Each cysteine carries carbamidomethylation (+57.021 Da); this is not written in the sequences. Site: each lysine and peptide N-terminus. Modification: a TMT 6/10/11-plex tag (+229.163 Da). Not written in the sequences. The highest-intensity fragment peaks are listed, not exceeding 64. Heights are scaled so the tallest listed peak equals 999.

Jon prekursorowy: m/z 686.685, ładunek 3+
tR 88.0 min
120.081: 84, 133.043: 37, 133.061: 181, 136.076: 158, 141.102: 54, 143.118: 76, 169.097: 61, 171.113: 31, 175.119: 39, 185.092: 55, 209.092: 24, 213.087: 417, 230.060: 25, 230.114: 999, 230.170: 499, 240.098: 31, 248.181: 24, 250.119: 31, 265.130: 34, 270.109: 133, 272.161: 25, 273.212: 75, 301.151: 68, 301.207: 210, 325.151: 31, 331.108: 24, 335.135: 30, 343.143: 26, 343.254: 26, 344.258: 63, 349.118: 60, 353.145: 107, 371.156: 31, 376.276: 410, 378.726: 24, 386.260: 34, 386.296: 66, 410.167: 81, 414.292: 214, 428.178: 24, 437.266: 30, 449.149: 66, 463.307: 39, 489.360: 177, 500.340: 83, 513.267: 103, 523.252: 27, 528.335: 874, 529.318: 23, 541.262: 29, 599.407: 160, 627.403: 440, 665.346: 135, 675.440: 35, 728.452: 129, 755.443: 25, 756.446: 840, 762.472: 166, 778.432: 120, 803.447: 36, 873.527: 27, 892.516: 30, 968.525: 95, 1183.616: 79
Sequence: ALNVEPDGTGLTCSLAPN
Assignment confidence: 99%
Modified residues: only the fixed ones
Molecular formula: C84[13C]4H145N22[15N]O31S
Explained intensity: 72%
Source protein: Peroxiredoxin-5, mitochondrial (Prdx5, P99029)
Position in protein: 188-205
Species: Mus musculus
Measured neutral mass: 2057.033 Da
Peptide ends: one end was not made by the enzyme
Order taken from the database: P6-D7, G8-G10, L11-L15
What each peak is: 133.061 y1+; 230.114 y2+; 301.151 y3+; 301.207 b1+; 414.292 b2+; 528.335 b3+; 627.403 b4+; 756.446 b5+; 968.525 b7+; 1183.616 b10+; 213.087 y2-NH3+; 273.212 a1+; 386.296 a2+; 500.340 a3+; 599.407 a4+; 728.452 a5+; 141.102 int(AP-CO); 143.118 int(GL-CO); 169.097 int(AP); 171.113 int(GL); 270.109 int(PDG); 272.161 int(TGL); 331.108 int(TCS-H2O); 349.118 int(TCS); 371.156 int(PDGT); 428.178 int(PDGTG); 541.262 int(PDGTGL); 133.043 imm. C(cam); 230.170 whole tag

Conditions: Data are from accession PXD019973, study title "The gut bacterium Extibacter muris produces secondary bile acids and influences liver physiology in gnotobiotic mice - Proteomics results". Sample source (organism): Mus musculus. Experimental condition: material: liver. Protease used: trypsin. Instrument | Q Exactive HF.